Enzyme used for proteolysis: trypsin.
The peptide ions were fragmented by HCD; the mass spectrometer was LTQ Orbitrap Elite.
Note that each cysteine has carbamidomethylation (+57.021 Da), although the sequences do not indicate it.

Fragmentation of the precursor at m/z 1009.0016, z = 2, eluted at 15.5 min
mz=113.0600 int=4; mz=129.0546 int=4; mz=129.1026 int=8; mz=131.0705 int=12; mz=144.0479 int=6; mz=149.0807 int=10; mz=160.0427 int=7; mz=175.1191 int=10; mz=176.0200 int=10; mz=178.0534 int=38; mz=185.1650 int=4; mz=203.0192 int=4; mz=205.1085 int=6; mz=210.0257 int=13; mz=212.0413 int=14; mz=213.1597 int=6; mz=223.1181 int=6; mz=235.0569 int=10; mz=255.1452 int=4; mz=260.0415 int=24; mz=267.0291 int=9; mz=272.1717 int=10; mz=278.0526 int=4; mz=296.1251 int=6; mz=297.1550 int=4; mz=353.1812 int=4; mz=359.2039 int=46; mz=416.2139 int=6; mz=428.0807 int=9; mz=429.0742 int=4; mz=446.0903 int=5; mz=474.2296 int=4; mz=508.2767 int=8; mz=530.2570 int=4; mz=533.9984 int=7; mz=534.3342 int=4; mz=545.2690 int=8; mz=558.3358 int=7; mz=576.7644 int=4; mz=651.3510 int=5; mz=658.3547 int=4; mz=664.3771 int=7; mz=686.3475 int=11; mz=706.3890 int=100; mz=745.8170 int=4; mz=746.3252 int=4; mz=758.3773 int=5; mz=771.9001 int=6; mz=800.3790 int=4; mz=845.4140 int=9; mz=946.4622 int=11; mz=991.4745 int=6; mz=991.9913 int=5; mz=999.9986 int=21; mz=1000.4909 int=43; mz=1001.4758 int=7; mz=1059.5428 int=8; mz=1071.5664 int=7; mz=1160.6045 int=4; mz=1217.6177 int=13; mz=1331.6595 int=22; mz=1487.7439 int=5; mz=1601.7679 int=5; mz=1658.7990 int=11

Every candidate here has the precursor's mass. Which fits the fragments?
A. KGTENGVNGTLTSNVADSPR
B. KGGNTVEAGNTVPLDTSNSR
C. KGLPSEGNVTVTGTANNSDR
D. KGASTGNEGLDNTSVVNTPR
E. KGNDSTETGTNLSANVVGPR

Choose A, KGTENGVNGTLTSNVADSPR.

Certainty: firm, 99%
What each peak is: {"y3": 359.2039, "prec-NH3++": 1000.4909, "y13": 1331.6595, "prec-H2O++": 999.9986, "y12": 1217.6177, "b7": 686.3475, "y9": 946.4622, "b17": 1658.7990, "y1": 175.1191, "y2": 272.1717, "y8": 845.4140, "y10": 1059.5428, "y5": 545.2690, "b4": 416.2139, "y15": 1487.7439, "y7": 758.3773, "y4": 474.2296, "a7": 658.3547, "y2-NH3": 255.1452, "b5": 530.2570}